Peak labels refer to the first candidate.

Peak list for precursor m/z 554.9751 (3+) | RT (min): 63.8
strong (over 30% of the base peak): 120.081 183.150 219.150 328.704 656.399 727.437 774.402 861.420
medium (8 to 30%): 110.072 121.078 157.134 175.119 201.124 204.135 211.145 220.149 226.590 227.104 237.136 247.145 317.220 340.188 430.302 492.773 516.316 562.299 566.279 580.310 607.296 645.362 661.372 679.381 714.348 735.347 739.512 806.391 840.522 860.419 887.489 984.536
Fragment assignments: 175.119 is y_1 +R, 516.316 is y_4 +LID, 645.362 is y_5 +E, 774.402 is y_6 +E, 887.489 is y_7 +L, 984.536 is y_8 +P, 492.773 is y_8^2, 237.136 is b_2 +HV, 580.310 is b_5 +ELT, 679.381 is b_6 +V, 562.299 is b_5-H2O, 661.372 is b_6-H2O, 340.188 is int. PLE, 110.072 is imm(H)
First choice: HVELTVPLEELIDR
Confidence: high
Competing matches: -
PTMs: none; Chemical formula: C74H123N19O24; Monoisotopic mass: 1661.8988 Da; Precursor error: +2.8 ppm; Measured neutral mass: 1661.903 Da; Order not fixed by the main ion series: H1-V2, E3-T5, L11-D13

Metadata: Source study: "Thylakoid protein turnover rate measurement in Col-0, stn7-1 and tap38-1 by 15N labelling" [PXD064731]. Taxon: Arabidopsis thaliana. The sample: strain: Col-0; genotype: wild type; treatment: 15N metabolic labelling. Digested with trypsin. MS/MS on Orbitrap Exploris 240, fragmentation by HCD.